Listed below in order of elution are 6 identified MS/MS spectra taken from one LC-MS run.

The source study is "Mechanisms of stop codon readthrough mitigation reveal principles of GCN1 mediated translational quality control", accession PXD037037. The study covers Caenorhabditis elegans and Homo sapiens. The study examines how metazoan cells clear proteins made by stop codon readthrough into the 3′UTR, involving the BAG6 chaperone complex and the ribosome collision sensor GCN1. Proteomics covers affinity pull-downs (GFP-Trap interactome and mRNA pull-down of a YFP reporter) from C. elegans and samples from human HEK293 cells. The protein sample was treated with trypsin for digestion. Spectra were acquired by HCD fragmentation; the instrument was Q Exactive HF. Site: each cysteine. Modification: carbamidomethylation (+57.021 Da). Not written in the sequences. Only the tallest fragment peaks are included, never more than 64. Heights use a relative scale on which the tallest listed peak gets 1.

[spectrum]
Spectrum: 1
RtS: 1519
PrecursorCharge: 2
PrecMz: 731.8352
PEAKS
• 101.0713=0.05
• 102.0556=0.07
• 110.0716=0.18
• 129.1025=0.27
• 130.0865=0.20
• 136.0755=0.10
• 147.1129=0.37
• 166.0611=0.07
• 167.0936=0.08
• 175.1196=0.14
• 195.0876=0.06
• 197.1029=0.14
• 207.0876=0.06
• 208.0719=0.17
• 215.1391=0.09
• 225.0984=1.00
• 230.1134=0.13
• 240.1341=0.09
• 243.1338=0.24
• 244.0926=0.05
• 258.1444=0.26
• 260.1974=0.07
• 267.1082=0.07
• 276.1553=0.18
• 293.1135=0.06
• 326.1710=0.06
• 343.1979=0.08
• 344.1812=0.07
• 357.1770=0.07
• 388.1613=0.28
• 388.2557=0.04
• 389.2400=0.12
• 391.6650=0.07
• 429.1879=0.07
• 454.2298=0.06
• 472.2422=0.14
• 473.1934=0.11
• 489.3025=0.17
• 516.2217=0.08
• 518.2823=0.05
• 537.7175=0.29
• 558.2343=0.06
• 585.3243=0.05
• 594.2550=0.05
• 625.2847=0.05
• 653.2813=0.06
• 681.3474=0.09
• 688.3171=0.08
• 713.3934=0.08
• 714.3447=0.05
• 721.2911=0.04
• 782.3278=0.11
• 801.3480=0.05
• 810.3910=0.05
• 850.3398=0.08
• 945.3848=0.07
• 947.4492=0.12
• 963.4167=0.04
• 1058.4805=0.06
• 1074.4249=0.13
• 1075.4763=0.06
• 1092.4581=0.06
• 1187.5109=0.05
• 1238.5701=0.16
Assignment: SHYQHEYELEK
P(correct): 99%
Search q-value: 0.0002
Protein: HMG box domain-containing protein (swsn-3, Q9BL39)
Assignments: 147.1129 y1, 276.1553 y2, 389.2400 y3, 518.2823 y4, 681.3474 y5, 810.3910 y6, 947.4492 y7, 1238.5701 y9, 688.3171 y10(2+), 225.0984 b2, 388.1613 b3, 516.2217 b4, 653.2813 b5, 782.3278 b6, 391.6650 b6(2+), 945.3848 b7, 473.1934 b7(2+), 1074.4249 b8, 537.7175 b8(2+), 1187.5109 b9, 594.2550 b9(2+), 129.1025 y1-18, 130.0865 y1-17, 258.1444 y2-18, 1058.4805 y8-17, 207.0876 b2-18, 197.1029 a2, 625.2847 a5, 215.1391 internal EL-28, 243.1338 internal EL, 267.1082 internal HE, 293.1135 internal EY, 429.1879 internal HYQ, 558.2343 internal YQHE, 101.0713 imm. Q, 102.0556 imm. E, 110.0716 imm. H, 136.0755 imm. Y

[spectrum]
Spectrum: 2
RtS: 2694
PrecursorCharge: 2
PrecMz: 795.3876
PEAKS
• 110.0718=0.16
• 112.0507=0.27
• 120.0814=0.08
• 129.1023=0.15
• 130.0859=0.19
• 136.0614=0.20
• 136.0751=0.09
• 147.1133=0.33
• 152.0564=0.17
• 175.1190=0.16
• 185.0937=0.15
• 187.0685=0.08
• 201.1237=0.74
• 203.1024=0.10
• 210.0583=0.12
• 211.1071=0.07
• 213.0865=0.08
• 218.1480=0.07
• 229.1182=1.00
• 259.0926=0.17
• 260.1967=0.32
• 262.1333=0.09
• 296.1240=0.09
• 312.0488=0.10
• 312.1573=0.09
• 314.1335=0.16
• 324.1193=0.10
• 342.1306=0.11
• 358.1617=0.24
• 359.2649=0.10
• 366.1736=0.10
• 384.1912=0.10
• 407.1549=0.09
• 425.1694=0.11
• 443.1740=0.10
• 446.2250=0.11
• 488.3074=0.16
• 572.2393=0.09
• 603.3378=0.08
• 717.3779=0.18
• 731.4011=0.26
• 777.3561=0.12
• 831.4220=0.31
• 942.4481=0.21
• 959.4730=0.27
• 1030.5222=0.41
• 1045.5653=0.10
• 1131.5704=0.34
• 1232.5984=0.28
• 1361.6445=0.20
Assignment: VEETTAQNNDEVLK
P(correct): 99%
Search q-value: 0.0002
Protein: Protein containing ALS2cr12 (ALS2CR12) signature (pals-6, O45258)
Assignments: 147.1133 y1, 260.1967 y2, 359.2649 y3, 488.3074 y4, 603.3378 y5, 717.3779 y6, 831.4220 y7, 959.4730 y8, 1030.5222 y9, 1131.5704 y10, 1232.5984 y11, 1361.6445 y12, 229.1182 b2, 358.1617 b3, 129.1023 y1-18, 130.0859 y1-17, 942.4481 y8-17, 211.1071 b2-18, 201.1237 a2, 185.0937 internal TT-18, 203.1024 internal TT, 259.0926 internal EE

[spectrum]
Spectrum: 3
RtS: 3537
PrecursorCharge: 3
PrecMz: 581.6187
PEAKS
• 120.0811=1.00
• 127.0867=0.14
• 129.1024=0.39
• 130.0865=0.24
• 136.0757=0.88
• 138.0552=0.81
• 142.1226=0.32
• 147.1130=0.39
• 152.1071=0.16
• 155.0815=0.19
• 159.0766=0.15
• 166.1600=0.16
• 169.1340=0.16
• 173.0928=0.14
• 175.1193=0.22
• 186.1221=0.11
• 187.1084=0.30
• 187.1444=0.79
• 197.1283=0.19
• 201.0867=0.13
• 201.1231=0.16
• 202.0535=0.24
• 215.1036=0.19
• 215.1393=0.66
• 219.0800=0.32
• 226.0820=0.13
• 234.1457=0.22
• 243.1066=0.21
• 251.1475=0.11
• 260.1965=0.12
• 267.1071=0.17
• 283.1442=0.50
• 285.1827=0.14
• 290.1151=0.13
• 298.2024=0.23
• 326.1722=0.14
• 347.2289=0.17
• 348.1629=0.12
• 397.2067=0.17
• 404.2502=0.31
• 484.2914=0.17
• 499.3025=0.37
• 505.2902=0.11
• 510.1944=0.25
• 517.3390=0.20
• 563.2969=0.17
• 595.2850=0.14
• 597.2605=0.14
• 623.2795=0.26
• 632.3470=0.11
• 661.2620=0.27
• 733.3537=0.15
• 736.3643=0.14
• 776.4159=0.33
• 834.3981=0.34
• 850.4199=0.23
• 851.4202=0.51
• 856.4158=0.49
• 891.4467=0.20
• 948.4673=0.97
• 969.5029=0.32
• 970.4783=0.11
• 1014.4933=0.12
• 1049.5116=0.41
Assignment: AM(ox)AENQLINEEHISK
P(correct): 99%
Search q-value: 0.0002
Protein: Apoptosis-linked gene 2-interacting protein X 1 (alx-1, P34552)
Assignments: 147.1130 y1, 234.1457 y2, 347.2289 y3, 484.2914 y4, 856.4158 y7, 969.5029 y8, 219.0800 b2, 290.1151 b3, 661.2620 b6, 129.1024 y1-18, 130.0865 y1-17, 155.0815 b2-64, 597.2605 b6-64
Another precursor seems to contribute: LTGDGSDIGSLK, charge 2, m/z 581.80; its peaks: 215.1393 b2, 260.1965 y2, 404.2502 y4, 517.3390 y5, 776.4159 y8, 891.4467 y9, 948.4673 y10, 1049.5116 y11

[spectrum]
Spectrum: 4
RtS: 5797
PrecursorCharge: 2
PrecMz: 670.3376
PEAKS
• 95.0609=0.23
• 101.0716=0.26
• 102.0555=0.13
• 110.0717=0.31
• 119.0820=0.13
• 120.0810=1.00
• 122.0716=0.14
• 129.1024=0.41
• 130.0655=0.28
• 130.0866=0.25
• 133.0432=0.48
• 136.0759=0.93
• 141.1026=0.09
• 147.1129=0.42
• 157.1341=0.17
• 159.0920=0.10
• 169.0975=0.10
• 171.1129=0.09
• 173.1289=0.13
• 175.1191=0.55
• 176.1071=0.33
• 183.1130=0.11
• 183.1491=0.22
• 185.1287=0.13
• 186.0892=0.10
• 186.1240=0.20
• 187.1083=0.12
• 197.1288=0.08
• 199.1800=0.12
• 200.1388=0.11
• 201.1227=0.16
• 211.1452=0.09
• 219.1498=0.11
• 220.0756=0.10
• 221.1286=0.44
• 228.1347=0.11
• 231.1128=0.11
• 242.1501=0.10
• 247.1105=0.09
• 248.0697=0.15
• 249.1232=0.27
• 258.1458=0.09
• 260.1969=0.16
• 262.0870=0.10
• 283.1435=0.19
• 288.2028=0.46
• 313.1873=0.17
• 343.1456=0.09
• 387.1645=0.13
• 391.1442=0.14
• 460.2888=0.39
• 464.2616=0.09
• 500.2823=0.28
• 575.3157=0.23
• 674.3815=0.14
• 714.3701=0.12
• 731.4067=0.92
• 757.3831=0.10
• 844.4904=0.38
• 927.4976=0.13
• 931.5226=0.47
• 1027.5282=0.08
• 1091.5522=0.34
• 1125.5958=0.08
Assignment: FTCSLGVDTAIR
P(correct): 99%
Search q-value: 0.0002
Protein: Protein F37C4.5 (CELE_ZK1055.6, H2KZM0)
Assignments: 175.1191 y1, 288.2028 y2, 460.2888 y4, 575.3157 y5, 674.3815 y6, 731.4067 y7, 844.4904 y8, 931.5226 y9, 1091.5522 y10, 249.1232 b2, 231.1128 b2-18, 391.1442 b3-18, 221.1286 a2, 157.1341 internal AI-28, 171.1129 internal LG, 173.1289 internal SL-28, 183.1130 internal SL-18, 185.1287 internal AI, 201.1227 internal SL, 220.0756 internal CS-28, 248.0697 internal CS, 258.1458 internal SLG, 262.0870 internal TC, 120.0810 imm. F, 133.0432 imm. C(cam)

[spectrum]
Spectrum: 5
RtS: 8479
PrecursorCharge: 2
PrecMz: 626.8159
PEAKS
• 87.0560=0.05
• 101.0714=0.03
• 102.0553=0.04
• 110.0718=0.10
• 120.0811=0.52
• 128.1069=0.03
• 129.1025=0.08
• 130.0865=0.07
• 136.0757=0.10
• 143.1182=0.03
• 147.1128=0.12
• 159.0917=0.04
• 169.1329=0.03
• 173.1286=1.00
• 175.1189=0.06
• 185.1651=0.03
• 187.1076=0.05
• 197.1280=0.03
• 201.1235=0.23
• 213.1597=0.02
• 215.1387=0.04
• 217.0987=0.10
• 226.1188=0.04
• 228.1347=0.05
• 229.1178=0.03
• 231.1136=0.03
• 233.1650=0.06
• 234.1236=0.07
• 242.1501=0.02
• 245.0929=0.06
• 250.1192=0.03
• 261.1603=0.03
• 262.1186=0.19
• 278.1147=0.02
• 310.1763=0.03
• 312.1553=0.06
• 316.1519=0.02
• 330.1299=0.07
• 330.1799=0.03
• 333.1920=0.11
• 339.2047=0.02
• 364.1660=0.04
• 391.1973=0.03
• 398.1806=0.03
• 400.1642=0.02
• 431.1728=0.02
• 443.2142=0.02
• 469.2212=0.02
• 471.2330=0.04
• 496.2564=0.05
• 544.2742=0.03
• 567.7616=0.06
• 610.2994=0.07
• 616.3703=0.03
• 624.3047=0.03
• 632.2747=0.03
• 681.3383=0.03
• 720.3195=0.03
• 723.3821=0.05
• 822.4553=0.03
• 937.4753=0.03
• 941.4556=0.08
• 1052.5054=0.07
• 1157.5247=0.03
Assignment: SLDDVLNYWK
P(correct): 99%
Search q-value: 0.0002
Protein: CYtochrome P450 family (cyp-33c8, O02641)
Assignments: 147.1128 y1, 333.1920 y2, 496.2564 y3, 610.2994 y4, 723.3821 y5, 822.4553 y6, 937.4753 y7, 1052.5054 y8, 201.1235 b2, 316.1519 b3, 431.1728 b4, 129.1025 y1-18, 130.0865 y1-17, 173.1286 a2, 185.1651 internal VL-28, 213.1597 internal VL, 228.1347 internal LN, 229.1178 internal LD, 250.1192 internal NY-28, 278.1147 internal NY, 330.1299 internal DDV, 391.1973 internal LNY, 443.2142 internal LDDV, 87.0560 imm. N, 136.0757 imm. Y, 159.0917 imm. W

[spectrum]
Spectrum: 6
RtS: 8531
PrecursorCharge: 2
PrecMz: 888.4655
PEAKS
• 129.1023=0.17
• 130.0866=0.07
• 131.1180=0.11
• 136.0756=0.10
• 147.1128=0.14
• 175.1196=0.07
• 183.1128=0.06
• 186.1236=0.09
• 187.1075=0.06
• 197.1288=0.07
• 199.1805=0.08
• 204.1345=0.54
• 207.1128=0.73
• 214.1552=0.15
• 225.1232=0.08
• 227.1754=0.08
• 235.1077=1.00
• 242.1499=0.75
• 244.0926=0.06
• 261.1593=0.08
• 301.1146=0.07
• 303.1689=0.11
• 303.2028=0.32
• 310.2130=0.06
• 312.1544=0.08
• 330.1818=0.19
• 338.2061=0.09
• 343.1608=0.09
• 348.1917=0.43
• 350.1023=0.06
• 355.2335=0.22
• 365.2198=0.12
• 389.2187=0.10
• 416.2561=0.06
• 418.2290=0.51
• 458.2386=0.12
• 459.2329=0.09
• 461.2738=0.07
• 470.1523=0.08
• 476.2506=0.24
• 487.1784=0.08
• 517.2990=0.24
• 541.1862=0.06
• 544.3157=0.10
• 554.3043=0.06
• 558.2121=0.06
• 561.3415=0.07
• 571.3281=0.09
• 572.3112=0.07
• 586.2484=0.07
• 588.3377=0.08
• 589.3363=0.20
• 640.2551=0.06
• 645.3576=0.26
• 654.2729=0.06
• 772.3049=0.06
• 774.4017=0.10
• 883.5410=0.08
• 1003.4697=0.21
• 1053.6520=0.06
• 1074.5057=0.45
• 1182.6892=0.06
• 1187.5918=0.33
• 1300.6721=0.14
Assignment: SFLQLLADNEGAVDVGK
P(correct): 99%
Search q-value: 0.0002
Protein: TEP1-F (tep-1, Q7YTU0)
Assignments: 147.1128 y1, 204.1345 y2, 303.2028 y3, 418.2290 y4, 517.2990 y5, 588.3377 y6, 645.3576 y7, 774.4017 y8, 1003.4697 y10, 1074.5057 y11, 1187.5918 y12, 1300.6721 y13, 235.1077 b2, 348.1917 b3, 476.2506 b4, 589.3363 b5, 129.1023 y1-18, 130.0866 y1-17, 186.1236 y2-18, 187.1075 y2-17, 330.1818 b3-18, 458.2386 b4-18, 571.3281 b5-18, 572.3112 b5-17, 207.1128 a2, 561.3415 a5, 199.1805 internal LL-28, 214.1552 internal LQ-28, 227.1754 internal LL, 242.1499 internal LQ, 244.0926 internal NE, 261.1593 internal FL, 301.1146 internal ADN, 343.1608 internal GAVD, 355.2335 internal LQL, 389.2187 internal FLQ